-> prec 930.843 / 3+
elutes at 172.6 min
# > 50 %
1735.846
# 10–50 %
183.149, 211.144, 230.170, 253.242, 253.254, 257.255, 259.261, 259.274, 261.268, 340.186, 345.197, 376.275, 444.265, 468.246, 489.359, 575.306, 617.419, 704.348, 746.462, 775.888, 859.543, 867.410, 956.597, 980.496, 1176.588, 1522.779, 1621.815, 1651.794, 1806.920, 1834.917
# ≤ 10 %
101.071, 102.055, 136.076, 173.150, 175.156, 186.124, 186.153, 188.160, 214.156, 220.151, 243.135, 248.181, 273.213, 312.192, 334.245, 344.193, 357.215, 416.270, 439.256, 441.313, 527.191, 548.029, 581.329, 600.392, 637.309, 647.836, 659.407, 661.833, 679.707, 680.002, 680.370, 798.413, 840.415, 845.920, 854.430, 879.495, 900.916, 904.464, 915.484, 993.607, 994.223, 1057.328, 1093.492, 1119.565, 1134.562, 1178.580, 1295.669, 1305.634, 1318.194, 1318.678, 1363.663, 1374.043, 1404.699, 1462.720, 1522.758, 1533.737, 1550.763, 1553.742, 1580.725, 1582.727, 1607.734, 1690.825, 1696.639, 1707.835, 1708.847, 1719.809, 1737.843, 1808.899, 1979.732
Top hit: (tmt)-DVMEYLRGEVEANVPLEQIK(tmt) (firm, 99%)
Mods: a TMT 6/10/11-plex tag on the N-terminus and a TMT 6/10/11-plex tag on K20
Calculated mass: 2789.5039 Da
Cleavages seen: 16 of 19
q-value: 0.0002
Species: Mytilus galloprovincialis
Explained peaks:
m/z 376.28: y1 +K(tmt)
m/z 489.36: y2 +I
m/z 617.42: y3 +Q
m/z 746.46: y4 +E
m/z 859.54: y5 +L
m/z 956.60: y6 +P
m/z 345.20: b1 +(tmt)-D
m/z 444.27: b2 +V
m/z 575.31: b3 +M
m/z 704.35: b4 +E
m/z 867.41: b5 +Y
m/z 980.50: b6 +L
m/z 661.83: b9 2+ +RGE
m/z 1550.76: b11 +VE
m/z 775.89: b11 2+
m/z 1621.82: b12 +A
m/z 1735.85: b13 +N
m/z 1834.92: b14 +V
m/z 600.39: y3-NH3
m/z 1119.57: b7-NH3
m/z 1176.59: b8-NH3
m/z 1305.63: b9-NH3
m/z 1404.70: b10-NH3
m/z 1533.74: b11-NH3
m/z 416.27: a2
m/z 1522.78: a11
m/z 1806.92: a14
m/z 183.15: internal-PL-CO
m/z 211.14: internal-PL
m/z 243.14: internal-LE
m/z 340.19: internal-PLE
m/z 439.26: internal-VPLE
m/z 468.25: internal-PLEQ
m/z 581.33: internal-PLEQI
m/z 101.07: imm(Q)
m/z 102.06: imm(E)
m/z 136.08: imm(Y)
m/z 230.17: cleaved tag

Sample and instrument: This sample is of Mytilus galloprovincialis origin. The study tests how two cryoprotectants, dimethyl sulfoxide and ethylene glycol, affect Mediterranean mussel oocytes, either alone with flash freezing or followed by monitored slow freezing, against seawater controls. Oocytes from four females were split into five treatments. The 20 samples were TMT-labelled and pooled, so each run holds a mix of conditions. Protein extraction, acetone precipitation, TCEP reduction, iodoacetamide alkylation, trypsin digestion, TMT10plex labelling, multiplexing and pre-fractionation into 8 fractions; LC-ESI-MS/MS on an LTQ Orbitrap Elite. Experimental condition: material: oocytes; multiplexed conditions: seawater control, DMSO 1.5 M, ethylene glycol 1.5 M, each cryoprotectant with flash freezing or monitored slow freezing; fraction: 5. Digestion: trypsin. Spectra were acquired on LTQ Orbitrap Elite.